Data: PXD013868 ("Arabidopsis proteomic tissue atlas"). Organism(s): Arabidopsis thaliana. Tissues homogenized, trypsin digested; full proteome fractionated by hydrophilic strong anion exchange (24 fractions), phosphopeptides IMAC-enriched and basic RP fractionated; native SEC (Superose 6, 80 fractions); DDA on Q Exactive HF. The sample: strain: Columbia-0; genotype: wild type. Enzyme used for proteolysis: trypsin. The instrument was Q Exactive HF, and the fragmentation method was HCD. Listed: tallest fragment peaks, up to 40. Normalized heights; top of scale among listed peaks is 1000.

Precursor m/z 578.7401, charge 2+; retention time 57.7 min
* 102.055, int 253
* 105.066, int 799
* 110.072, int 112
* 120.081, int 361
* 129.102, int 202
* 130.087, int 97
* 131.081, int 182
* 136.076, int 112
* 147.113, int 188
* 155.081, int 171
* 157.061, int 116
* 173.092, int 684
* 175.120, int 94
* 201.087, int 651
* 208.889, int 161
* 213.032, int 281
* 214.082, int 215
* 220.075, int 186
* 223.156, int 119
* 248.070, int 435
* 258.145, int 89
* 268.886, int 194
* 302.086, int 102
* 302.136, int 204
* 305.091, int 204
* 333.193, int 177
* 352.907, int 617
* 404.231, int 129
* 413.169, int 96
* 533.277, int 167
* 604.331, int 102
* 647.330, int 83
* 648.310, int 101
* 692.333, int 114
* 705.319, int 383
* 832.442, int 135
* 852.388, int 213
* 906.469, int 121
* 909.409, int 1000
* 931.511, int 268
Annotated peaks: 102.055 imm E | 120.081 imm F | 129.102 y1-H2O | 130.087 y1-NH3 | 147.113 y1 | 220.075 a2 | 248.070 b2 | 305.091 b3 | 333.193 y2 | 404.231 y3 | 533.277 y4 | 705.319 y6 | 852.388 y7 | 909.409 y8
Putative peptide: SC(cam)GFGDEAWK
Estimated confidence: 99%
Theoretical neutral mass: 1155.4655 Da | Bond coverage: 7 of 9 | Measured neutral mass: 1155.466 Da | Stretches of unproven order: S1-C2, G5-D6